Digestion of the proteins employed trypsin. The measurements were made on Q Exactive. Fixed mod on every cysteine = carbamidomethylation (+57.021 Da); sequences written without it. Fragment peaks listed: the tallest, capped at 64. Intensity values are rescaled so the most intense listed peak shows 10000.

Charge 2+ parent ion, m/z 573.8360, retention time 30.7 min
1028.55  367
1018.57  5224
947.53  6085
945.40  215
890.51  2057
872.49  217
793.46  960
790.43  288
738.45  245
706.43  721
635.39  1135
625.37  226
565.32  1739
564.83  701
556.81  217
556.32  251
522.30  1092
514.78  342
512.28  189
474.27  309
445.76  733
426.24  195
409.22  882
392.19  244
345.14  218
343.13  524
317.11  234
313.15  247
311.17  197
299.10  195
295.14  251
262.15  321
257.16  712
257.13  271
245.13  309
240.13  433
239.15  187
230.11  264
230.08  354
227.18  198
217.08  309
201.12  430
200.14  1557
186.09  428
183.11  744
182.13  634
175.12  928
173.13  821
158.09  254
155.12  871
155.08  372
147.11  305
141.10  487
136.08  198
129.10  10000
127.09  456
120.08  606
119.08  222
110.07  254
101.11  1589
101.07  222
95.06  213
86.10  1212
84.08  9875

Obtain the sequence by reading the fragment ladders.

Precursor m/z = 573.8360, charge = 2+, neutral mass = 1145.657 Da.

We read the y series from the C-terminus, starting from water plus a proton (19.018):
y1 175.12: +156.10 = R
y2 262.15: +87.03 = S
y3 409.22: +147.07 = F
y4 522.30: +113.08 = L/I
y5 635.39: +113.09 = L/I
y6 706.43: +71.04 = A
y7 793.46: +87.03 = S
y8 890.51: +97.05 = P
y9 947.53: +57.02 = G
y10 1018.57: +71.04 = A
Last y ion to whole peptide (MH+): 128.09 = K

The b-ion series, read from the N-terminus, with a start of 1.007 (one proton):
b2 200.14: +199.13 = a gap that may be A + K (this step gives no order)
b3 257.16: +57.02 = G
b? 512.28: +255.12 = unidentified residues
b? 625.37: +113.09 = L/I
b? 738.45: +113.08 = L/I
From the final b ion to the full peptide (MH+, water subtracted): 390.20 = unidentified residues

The peptide in the match is KAGPSALIFSR, at 1145.656 Da by calculation. Telling L from I takes more than these masses.

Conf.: very strong
Ion assignments:
175.12	y1 +R
262.15	y2 +S
409.22	y3 +F
522.30	y4 +I
635.39	y5 +L
706.43	y6 +A
793.46	y7 +S
890.51	y8 +P
445.76	y8^2
947.53	y9 +G
474.27	y9^2
1018.57	y10 +A
200.14	b2 +KA
257.16	b3 +G
512.28	b6 +PSA
625.37	b7 +L
738.45	b8 +I
158.09	y1-17
245.13	y2-17
392.19	y3-17
182.13	b2-18
183.11	b2-17
239.15	b3-18
240.13	b3-17
101.11	a1
564.83	parent-18^2
565.32	parent-17^2
127.09	internal-GP-28
155.08	internal-GP
227.18	internal-LI
313.15	internal-AGPS
84.08	immonium K-17
86.10	immonium L/I
120.08	immonium F